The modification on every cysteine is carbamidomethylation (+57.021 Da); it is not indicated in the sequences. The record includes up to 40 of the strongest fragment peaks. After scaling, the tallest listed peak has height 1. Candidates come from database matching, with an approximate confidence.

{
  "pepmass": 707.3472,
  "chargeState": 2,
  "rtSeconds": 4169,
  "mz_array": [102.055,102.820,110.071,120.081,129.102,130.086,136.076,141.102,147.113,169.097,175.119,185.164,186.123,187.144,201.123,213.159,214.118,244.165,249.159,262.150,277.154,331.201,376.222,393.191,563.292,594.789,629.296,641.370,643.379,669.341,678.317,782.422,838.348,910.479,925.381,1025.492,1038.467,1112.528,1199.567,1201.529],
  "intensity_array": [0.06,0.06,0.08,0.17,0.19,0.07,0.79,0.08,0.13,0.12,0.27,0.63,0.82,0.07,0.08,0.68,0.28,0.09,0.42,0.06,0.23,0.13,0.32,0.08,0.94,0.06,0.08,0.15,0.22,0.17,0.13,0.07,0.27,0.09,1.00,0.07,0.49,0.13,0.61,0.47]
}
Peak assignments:
imm Y	136.076
y1	175.119
a2	185.164
LS internal	201.123
b2	213.159
LY-CO internal	249.159
LY internal	277.154
b3	376.222
y4	563.292
y5	678.317
y6	838.348
y7	925.381
y8	1038.467
y9	1201.529
Match: VLYLSCDPYQR, 0.99
Mods: only the fixed ones | Molecular formula: C63H96N16O19S | Error: +2.8 ppm | Intensity explained: 62% | Cleavages seen: 7 of 10 | Precursor neutral mass: 1412.680 Da

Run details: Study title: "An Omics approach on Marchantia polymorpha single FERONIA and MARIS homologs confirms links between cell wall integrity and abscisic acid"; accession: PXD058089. The sample under study is from Marchantia polymorpha. Experimental condition: run type: fraction series; material: thallus with rhizoids; pooled conditions: Tak-1, Tak-2, Mpfer-1, Mpmri-1; extract: strong cation exchange fractionation; fraction: SCX fraction 6. The proteins underwent trypsin digestion. Fragmentation: HCD; instrument: Q Exactive Plus.